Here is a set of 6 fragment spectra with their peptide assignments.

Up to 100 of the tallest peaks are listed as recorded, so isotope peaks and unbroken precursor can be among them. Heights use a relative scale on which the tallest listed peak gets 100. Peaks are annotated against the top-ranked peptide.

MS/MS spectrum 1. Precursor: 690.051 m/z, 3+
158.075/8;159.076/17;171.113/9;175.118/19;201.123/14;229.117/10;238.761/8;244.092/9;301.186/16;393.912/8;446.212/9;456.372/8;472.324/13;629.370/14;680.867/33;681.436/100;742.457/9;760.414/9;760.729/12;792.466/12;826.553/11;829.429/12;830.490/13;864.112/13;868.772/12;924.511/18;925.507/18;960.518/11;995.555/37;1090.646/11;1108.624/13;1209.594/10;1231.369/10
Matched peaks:
m/z 301.19: y3 +GPK
m/z 681.44: y7
m/z 924.51: y9 +DQ
m/z 995.56: y10 +A
m/z 1108.62: y11 +L
m/z 159.08: b2 +SA
m/z 960.52: b9
m/z 792.47: y8-NH3
m/z 1090.65: y11-H2O
m/z 171.11: internal-GL
m/z 244.09: internal-DQ
m/z 925.51: y9 isotope
Plausible peptides:
1. SALTEMTLILADQPGLLGPK [90%]

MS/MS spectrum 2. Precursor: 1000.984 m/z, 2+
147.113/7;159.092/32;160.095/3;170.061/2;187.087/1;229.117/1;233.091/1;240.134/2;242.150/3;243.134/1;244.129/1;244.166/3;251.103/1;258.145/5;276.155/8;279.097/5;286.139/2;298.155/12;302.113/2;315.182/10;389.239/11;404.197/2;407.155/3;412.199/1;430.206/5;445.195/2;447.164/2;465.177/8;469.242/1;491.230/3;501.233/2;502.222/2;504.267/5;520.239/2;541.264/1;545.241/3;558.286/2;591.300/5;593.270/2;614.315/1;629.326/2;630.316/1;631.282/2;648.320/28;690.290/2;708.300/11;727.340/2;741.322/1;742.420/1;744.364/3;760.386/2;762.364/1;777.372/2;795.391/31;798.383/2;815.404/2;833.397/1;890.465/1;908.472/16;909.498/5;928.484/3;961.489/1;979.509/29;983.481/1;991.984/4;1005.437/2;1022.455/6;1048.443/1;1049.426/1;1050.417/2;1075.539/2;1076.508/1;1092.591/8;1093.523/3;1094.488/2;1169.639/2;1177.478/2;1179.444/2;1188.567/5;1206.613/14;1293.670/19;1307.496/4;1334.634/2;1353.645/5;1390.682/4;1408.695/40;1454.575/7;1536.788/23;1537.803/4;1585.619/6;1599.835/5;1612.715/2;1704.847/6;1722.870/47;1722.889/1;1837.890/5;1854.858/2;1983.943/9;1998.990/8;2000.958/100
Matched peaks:
m/z 147.11: y1 +K
m/z 276.16: y2 +E
m/z 389.24: y3 +L
m/z 504.27: y4 +D
m/z 591.30: y5 +S
m/z 648.32: y6 +G
m/z 795.39: y7 +F
m/z 908.47: y8 +L
m/z 979.51: y9 +A
m/z 1092.59: y10 +L
m/z 1293.67: y12 +SN
m/z 1408.70: y13 +D
m/z 1536.79: y14 +K
m/z 1722.87: y15 +W
m/z 1837.89: y16 +D
m/z 279.10: b2 +YD
m/z 465.18: b3 +W
m/z 593.27: b4 +K
m/z 708.30: b5 +D
m/z 1022.46: b8 +SNL
m/z 1353.65: b11 +ALF
m/z 1612.72: b14 +GSD
m/z 1854.86: b16 +LE
m/z 258.15: y2-H2O
m/z 630.32: y6-H2O
m/z 777.37: y7-H2O
m/z 890.47: y8-H2O
m/z 961.49: y9-H2O
m/z 1390.68: y13-H2O
m/z 760.39: y14-NH3 2+
m/z 1704.85: y15-H2O
m/z 447.16: b3-H2O
m/z 690.29: b5-H2O
m/z 1005.44: b8-NH3
m/z 1188.57: b10-H2O
m/z 251.10: a2
m/z 991.98: prec-H2O 2+
m/z 2000.96: prec
m/z 229.12: internal-DL
m/z 243.13: internal-LE
m/z 244.13: internal-KD
m/z 302.11: internal-DW
m/z 315.18: internal-WK
m/z 407.16: internal-FGSD
m/z 430.21: internal-DWK
m/z 445.20: internal-SDLE
m/z 159.09: immonium W
m/z 160.10: immonium W isotope
m/z 1537.80: y14 isotope
Plausible peptides:
1. YDWKDSNLALFGSDLEK [99%]

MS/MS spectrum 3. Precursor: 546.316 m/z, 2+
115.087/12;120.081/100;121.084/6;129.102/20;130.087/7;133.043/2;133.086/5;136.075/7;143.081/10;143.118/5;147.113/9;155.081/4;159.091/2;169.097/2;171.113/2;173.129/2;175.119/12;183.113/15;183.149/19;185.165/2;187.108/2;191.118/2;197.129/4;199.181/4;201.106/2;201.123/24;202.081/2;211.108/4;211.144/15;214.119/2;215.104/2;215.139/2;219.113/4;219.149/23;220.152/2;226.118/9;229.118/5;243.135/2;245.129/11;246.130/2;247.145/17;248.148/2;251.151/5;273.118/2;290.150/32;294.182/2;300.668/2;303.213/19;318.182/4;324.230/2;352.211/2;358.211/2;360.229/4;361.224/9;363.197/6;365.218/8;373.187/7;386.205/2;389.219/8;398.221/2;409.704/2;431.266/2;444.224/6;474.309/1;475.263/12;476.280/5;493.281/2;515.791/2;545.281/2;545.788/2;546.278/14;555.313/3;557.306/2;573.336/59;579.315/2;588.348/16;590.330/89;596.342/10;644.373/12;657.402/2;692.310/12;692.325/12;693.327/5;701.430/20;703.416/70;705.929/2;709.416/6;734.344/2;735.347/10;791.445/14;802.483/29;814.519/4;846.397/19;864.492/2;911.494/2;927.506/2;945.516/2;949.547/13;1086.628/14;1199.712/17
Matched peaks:
m/z 147.11: y1 +K
m/z 365.22: y3 +FA
m/z 493.28: y4 +Q
m/z 590.33: y5 +P
m/z 703.42: y6 +L
m/z 352.21: y6 2+
m/z 802.48: y7 +V
m/z 949.55: y8 +F
m/z 143.08: b2 +AA
m/z 290.15: b3 +F
m/z 389.22: b4 +V
m/z 945.52: b9
m/z 129.10: y1-H2O
m/z 130.09: y1-NH3
m/z 201.12: y2-NH3
m/z 475.26: y4-H2O
m/z 927.51: b9-H2O
m/z 115.09: a2
m/z 361.22: a4
m/z 183.15: internal-LP-CO
m/z 191.12: internal-AF-CO
m/z 211.14: internal-LP
m/z 219.11: internal-AF
m/z 219.15: internal-FV-CO
m/z 226.12: internal-PQ
m/z 247.15: internal-FV
m/z 318.18: internal-AFV
m/z 360.23: internal-FVL
m/z 373.19: internal-PQF
m/z 431.27: internal-AFVL
m/z 444.22: internal-PQFA
m/z 120.08: immonium F
m/z 121.08: immonium F isotope
m/z 220.15: internal-FV-CO isotope
m/z 248.15: internal-FV isotope
Plausible peptides:
1. AAFVLPQFAK [99%]

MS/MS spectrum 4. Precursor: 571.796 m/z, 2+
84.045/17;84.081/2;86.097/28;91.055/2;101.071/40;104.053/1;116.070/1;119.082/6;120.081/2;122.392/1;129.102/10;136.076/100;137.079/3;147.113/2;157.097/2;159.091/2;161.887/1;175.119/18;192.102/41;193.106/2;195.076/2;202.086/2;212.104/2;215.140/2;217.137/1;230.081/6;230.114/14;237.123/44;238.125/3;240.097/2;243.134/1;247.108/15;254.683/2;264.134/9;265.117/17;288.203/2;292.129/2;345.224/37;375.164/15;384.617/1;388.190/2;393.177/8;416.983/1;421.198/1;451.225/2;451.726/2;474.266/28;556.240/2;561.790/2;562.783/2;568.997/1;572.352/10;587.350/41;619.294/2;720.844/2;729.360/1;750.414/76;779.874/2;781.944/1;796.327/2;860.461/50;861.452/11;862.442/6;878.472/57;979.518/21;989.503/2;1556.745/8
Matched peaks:
m/z 175.12: y1 +R
m/z 288.20: y2 +I
m/z 345.22: y3 +G
m/z 474.27: y4 +E
m/z 587.35: y5 +L
m/z 750.41: y6 +Y
m/z 878.47: y7 +Q
m/z 979.52: y8 +T
m/z 265.12: b2 +YT
m/z 393.18: b3 +Q
m/z 556.24: b4 +Y
m/z 860.46: y7-H2O
m/z 861.45: y7-NH3
m/z 247.11: b2-H2O
m/z 375.16: b3-H2O
m/z 237.12: a2
m/z 212.10: internal-TQ-H2O
m/z 215.14: internal-LE-CO
m/z 230.11: internal-TQ
m/z 243.13: internal-LE
m/z 264.13: internal-QY-CO
m/z 292.13: internal-QY
m/z 84.05: immonium E-H2O
m/z 86.10: immonium L/I
m/z 101.07: immonium Q
m/z 136.08: immonium Y
m/z 137.08: immonium Y isotope
m/z 238.13: a2 isotope
Plausible peptides:
1. YTQYLEGIR [99%]

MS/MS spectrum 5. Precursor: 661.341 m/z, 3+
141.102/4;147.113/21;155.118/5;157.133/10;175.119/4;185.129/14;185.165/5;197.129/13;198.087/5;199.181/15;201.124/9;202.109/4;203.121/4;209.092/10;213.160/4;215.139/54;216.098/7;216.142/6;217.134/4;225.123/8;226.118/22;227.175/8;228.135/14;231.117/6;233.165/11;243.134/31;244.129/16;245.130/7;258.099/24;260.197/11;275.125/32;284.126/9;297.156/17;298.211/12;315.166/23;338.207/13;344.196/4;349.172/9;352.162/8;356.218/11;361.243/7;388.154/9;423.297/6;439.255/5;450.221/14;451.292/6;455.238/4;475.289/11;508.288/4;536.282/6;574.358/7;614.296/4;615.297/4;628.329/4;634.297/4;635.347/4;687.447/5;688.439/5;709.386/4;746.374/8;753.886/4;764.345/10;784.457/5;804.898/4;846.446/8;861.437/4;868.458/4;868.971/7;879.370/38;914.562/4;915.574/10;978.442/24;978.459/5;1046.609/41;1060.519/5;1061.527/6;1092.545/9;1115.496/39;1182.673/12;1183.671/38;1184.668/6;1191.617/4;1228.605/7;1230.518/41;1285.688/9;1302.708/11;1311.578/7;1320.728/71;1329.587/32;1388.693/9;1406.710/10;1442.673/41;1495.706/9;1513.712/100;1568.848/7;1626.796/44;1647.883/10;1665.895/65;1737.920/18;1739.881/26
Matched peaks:
m/z 147.11: y1 +K
m/z 349.17: y3 +SD
m/z 450.22: y4 +T
m/z 764.35: y7 +ANE
m/z 879.37: y8 +D
m/z 978.44: y9 +V
m/z 1115.50: y10 +H
m/z 1230.52: y11 +D
m/z 1329.59: y12 +V
m/z 1442.67: y13 +L
m/z 1513.71: y14 +A
m/z 1626.80: y15 +I
m/z 1739.88: y16 +L
m/z 243.13: b2 +EL
m/z 356.22: b3 +L
m/z 244.13: y2-H2O
m/z 1311.58: y12-H2O
m/z 1495.71: y14-H2O
m/z 804.90: y15-H2O 2+
m/z 861.44: y16-H2O 2+
m/z 225.12: b2-H2O
m/z 338.21: b3-H2O
m/z 451.29: b4-H2O
m/z 215.14: a2
m/z 157.13: internal-IA-CO
m/z 185.13: internal-IA
m/z 185.17: internal-LV-CO
m/z 199.18: internal-LL-CO
m/z 213.16: internal-LV
m/z 227.18: internal-LL
m/z 298.21: internal-LIA
m/z 352.16: internal-VDH
m/z 216.14: a2 isotope
Plausible peptides:
1. ELLIALVDHVDANETSDK [99%]

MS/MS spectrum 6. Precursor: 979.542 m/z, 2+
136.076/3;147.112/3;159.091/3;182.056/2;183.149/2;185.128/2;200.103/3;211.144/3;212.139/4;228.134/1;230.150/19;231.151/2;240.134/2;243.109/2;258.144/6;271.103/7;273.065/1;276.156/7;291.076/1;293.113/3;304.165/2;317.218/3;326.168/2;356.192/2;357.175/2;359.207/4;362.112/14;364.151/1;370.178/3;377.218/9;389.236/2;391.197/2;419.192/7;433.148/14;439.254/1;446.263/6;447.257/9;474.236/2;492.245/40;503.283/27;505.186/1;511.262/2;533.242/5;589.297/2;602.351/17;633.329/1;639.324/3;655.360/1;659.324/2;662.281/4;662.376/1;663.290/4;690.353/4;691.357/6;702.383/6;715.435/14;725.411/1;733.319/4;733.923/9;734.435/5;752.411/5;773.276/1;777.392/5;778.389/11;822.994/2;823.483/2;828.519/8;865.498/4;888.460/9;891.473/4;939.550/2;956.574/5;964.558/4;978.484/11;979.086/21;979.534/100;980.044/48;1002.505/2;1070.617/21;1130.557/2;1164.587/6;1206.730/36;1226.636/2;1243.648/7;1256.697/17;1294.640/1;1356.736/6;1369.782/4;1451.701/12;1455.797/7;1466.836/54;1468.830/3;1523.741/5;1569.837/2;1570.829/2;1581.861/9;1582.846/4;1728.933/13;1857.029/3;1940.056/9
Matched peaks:
m/z 147.11: y1 +K
m/z 276.16: y2 +E
m/z 389.24: y3 +I
m/z 446.26: y4 +G
m/z 503.28: y5 +G
m/z 602.35: y6 +V
m/z 715.44: y7 +I
m/z 828.52: y8 +I
m/z 956.57: y9 +Q
m/z 1070.62: y10 +N
m/z 1256.70: y11 +W
m/z 1369.78: y12 +L
m/z 1466.84: y13 +P
m/z 733.92: y13 2+
m/z 1581.86: y14 +D
m/z 1728.93: y15 +F
m/z 1857.03: y16 +K
m/z 230.15: b2 +TK
m/z 377.22: b3 +F
m/z 492.25: b4 +D
m/z 589.30: b5 +P
m/z 702.38: b6 +L
m/z 888.46: b7 +W
m/z 1002.51: b8 +N
m/z 1130.56: b9 +Q
m/z 1243.65: b10 +I
m/z 1356.74: b11 +I
m/z 1455.80: b12 +V
m/z 1569.84: b14 +GG
m/z 258.14: y2-H2O
m/z 939.55: y9-NH3
m/z 725.41: y13-NH3 2+
m/z 212.14: b2-H2O
m/z 359.21: b3-H2O
m/z 474.24: b4-H2O
m/z 979.53: prec 2+
m/z 183.15: internal-PL-CO
m/z 211.14: internal-PL
m/z 228.13: internal-GGI
m/z 243.11: internal-NQ
m/z 356.19: internal-NQI
m/z 357.18: internal-GGIE
m/z 391.20: internal-KFD
m/z 639.32: internal-PLWNQ
m/z 752.41: internal-PLWNQI
m/z 159.09: immonium W
m/z 231.15: b2 isotope
m/z 980.04: prec 2+ isotope
m/z 1570.83: b14 isotope
Plausible peptides:
1. TKFDPLWNQIIVGGIEK [99%]

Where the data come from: The material is from Nematostella vectensis. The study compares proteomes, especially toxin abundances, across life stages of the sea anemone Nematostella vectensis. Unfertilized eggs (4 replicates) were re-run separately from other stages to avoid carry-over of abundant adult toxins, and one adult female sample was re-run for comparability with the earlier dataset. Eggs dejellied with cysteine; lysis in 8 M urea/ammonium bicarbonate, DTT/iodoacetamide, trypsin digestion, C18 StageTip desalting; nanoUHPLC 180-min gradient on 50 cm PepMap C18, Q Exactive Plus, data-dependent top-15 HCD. The digestion used trypsin. Where isotope peaks gave a fragment's charge, it was converted to its singly charged m/z.